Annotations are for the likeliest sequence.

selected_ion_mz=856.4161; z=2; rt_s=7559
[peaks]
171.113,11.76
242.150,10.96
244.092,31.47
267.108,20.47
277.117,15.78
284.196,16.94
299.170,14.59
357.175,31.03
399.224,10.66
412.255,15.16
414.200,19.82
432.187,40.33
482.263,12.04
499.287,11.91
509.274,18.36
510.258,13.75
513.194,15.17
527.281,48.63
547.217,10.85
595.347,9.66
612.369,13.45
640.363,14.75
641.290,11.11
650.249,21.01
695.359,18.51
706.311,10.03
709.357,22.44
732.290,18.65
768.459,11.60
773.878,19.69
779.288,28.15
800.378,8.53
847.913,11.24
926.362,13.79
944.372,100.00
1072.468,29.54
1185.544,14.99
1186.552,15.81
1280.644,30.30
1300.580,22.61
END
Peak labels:
b2+: 171.113
int IQ: 242.150
int QD: 244.092
int HE: 267.108
y2-H2O+: 277.117
b3+: 284.196
int GIQ: 299.170
int IQD: 357.175
b4+: 412.255
int GIQD: 414.200
y3+: 432.187
b9-NH3++: 482.263
a5+: 499.287
b5-H2O+: 509.274
b5-NH3+: 510.258
int PDNAD: 513.194
b5+: 527.281
y4+: 547.217
a6+: 612.369
b6+: 640.363
int PDNADH: 650.249
y12-NH3++: 706.311
b13++: 709.357
y6+: 732.290
b7+: 768.459
b14++: 773.878
y8-H2O+: 926.362
y8+: 944.372
y9+: 1072.468
y10+: 1185.544
y10+ iso1: 1186.552
b12+: 1280.644
y11+: 1300.580
Best hit: LGIQDLKPDNADHEF (prob. 0.99)
Formula: C75H114N20O26
Calculated mass: 1710.8213 Da
Bonds covered: 11 of 14
Organism: Pseudomonas aeruginosa
Observed mass: 1710.818 Da

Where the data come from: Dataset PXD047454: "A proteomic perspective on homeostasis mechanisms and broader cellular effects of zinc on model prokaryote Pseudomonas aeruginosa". The sample under study is from Pseudomonas aeruginosa PAO1. Sample details: material: cells; medium: M9 minimal medium; time: 16 h (mid-log phase). The protease here was trypsin. The instrument was Q Exactive.